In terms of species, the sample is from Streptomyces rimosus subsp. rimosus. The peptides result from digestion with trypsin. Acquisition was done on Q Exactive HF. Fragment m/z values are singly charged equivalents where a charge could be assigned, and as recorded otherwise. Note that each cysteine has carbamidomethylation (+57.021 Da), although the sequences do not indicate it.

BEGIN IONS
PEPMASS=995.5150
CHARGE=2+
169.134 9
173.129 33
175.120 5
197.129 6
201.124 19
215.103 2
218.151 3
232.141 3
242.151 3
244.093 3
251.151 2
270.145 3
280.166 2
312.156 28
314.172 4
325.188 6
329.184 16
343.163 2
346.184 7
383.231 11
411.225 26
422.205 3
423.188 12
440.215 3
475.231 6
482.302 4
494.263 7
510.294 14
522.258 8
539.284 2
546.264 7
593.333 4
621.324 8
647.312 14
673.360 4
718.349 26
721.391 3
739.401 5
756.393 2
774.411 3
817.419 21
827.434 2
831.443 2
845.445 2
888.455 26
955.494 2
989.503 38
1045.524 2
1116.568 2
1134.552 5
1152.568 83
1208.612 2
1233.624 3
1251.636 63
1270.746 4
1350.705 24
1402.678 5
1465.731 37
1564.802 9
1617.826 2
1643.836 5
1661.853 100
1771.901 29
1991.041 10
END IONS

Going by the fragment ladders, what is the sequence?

Precursor m/z = 995.5150, charge = 2+, neutral mass = 1989.015 Da.

y series | from C-terminus | start H2O + H+ (19.018):
y1 175.120: +156.102 = R
y2 232.141: +57.021 = G
y3 346.184: +114.043 = N
y4 475.231: +129.047 = E
y5 546.264: +71.033 = A
y6 647.312: +101.048 = T
y7 718.349: +71.037 = A
y8 817.419: +99.070 = V
y9 888.455: +71.036 = A
y10 989.503: +101.048 = T
y11 1152.568: +163.065 = Y
y12 1251.636: +99.068 = V
y13 1350.705: +99.069 = V
y14 1465.731: +115.026 = D
y15 1564.802: +99.071 = V
y16 1661.853: +97.051 = P
MH+ exceeds the last y ion by 328.17, corresponding to an unresolved gap

For the b series, read from the N-terminus and start from a proton (1.007):
b2 201.124: +200.117 = possibly L/I + S, or T + V (order not shown)
b3 329.184: +128.060 = Q
b? 739.401: +410.217 = an unresolved gap

Partial sequence: {200.117}QPVDVVYTAVATAENGR.

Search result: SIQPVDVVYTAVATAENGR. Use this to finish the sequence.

- SI: calculated 200.116, observed 200.117
Total: 1989.017 Da calculated, 1989.015 Da from the precursor.

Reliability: 0.99
Peak assignments:
mz,ion
175.120,y1 +R
232.141,y2 +G
346.184,y3 +N
475.231,y4 +E
546.264,y5 +A
647.312,y6 +T
718.349,y7 +A
817.419,y8 +V
888.455,y9 +A
989.503,y10 +T
1152.568,y11 +Y
1251.636,y12 +V
1350.705,y13 +V
1465.731,y14 +D
1564.802,y15 +V
1661.853,y16 +P
201.124,b2 +SI
329.184,b3 +Q
739.401,b7
1134.552,y11-H2O
1233.624,y12-H2O
1643.836,y16-H2O
1771.901,y17-H2O
312.156,b3-NH3
721.391,b7-H2O
173.129,a2
169.134,internal PV-CO
197.129,internal PV
215.103,internal VD
242.151,internal IQ
244.093,internal EN
314.172,internal VDV
325.188,internal QPV
411.225,internal PVDV
440.215,internal QPVD
510.294,internal PVDVV
673.360,internal PVDVVY